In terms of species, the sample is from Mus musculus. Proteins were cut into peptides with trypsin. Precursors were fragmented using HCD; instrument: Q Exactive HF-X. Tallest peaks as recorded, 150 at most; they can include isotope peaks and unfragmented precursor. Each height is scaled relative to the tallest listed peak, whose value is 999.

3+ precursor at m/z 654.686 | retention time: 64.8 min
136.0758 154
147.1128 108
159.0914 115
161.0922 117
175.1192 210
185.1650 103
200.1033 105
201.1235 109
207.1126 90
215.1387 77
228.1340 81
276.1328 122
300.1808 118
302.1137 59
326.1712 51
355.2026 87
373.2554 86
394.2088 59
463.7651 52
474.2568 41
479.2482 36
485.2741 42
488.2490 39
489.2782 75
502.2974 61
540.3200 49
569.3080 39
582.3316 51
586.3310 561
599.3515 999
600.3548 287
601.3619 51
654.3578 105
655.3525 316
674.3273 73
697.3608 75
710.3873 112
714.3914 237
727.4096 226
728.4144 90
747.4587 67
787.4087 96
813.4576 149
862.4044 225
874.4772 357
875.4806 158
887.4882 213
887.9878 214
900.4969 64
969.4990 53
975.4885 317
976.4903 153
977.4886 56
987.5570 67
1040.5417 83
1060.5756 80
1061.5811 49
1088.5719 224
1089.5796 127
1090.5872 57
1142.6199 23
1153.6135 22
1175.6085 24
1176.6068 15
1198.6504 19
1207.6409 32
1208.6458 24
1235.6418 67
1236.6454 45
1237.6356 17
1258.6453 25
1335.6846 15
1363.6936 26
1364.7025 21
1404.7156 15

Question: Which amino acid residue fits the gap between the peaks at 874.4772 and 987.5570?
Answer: A difference of 113.0798 is observed; it matches leucine or isoleucine (L/I), residue mass 113.0841.

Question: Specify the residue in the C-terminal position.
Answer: R (arginine).

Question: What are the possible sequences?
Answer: TSPARGYELLFQPEVVR
Certainty: confident
Could also be: none

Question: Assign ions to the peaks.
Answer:
imm. Y: 136.0758
a2: 161.0922
y1: 175.1192
int(FQ): 276.1328
y5++: 300.1808
int(PEV): 326.1712
y6-H2O++: 355.2026
y3: 373.2554
y4-NH3: 485.2741
b9++: 488.2490
y4: 502.2974
y5: 599.3515
y5 iso1: 600.3548
y5 iso2: 601.3619
int(PARGYE): 674.3273
y6-NH3: 710.3873
y6: 727.4096
y6 iso1: 728.4144
b8: 862.4044
y7: 874.4772
y7 iso1: 875.4806
y15++: 887.4882
y15++ iso1: 887.9878
b9: 975.4885
b9 iso1: 976.4903
b9 iso2: 977.4886
y8: 987.5570
a10: 1060.5756
a10 iso1: 1061.5811
b10: 1088.5719
b10 iso1: 1089.5796
b10 iso2: 1090.5872
a11: 1207.6409
a11 iso1: 1208.6458
b11: 1235.6418
b11 iso1: 1236.6454
b12: 1363.6936
b12 iso1: 1364.7025